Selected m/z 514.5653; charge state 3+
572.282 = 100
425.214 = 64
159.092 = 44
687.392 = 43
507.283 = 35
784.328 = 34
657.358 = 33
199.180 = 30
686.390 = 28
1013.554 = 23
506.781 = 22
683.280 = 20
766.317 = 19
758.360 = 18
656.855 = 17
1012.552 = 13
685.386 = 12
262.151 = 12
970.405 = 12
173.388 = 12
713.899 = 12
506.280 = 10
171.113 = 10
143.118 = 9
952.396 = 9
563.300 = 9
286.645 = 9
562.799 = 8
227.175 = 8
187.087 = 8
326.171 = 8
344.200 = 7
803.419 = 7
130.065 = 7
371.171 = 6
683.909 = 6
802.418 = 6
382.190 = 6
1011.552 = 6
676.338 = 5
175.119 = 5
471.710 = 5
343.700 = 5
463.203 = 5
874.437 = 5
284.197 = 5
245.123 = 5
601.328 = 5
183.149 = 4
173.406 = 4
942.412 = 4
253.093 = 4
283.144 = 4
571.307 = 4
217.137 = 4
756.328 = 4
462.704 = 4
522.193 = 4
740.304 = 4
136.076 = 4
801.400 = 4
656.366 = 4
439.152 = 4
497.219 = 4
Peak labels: 175.119 [y1 +R], 262.151 [y2 +S], 425.214 [y3 +Y], 572.282 [y4 +F], 286.645 [y4^2+], 758.360 [y5 +W], 382.190 [b3 +MLH], 497.219 [b4 +D], 683.280 [b6 +GE], 784.328 [b7 +T], 970.405 [b8 +W], 245.123 [y2-17], 371.171 [y5-17^2+], 766.317 [b7-18], 952.396 [b8-18], 217.137 [a2], 756.328 [a7], 942.412 [a8], 253.093 [internal-HD], 136.076 [imm(Y)], 159.092 [imm(W)]
Proposed peptide: MLHDGETWFYSR
ID confidence: 0.99
Mods: none; Precursor mass error: -1.8 ppm; Matched intensity: 45%; Backbone bonds with an ion: 8 of 11; Source protein: Phosphoribosyl-AMP cyclohydrolase (hisI, A0A0D8FRN6); Organism: Ferrimicrobium acidiphilum; Order taken from the database: M1-H3, G5-E6

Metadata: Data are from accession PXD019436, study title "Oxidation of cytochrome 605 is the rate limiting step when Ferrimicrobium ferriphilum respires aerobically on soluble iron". The sample was obtained from Ferrimicrobium acidiphilum DSM 19497. Digestion: trypsin. Measured on Orbitrap Fusion (HCD).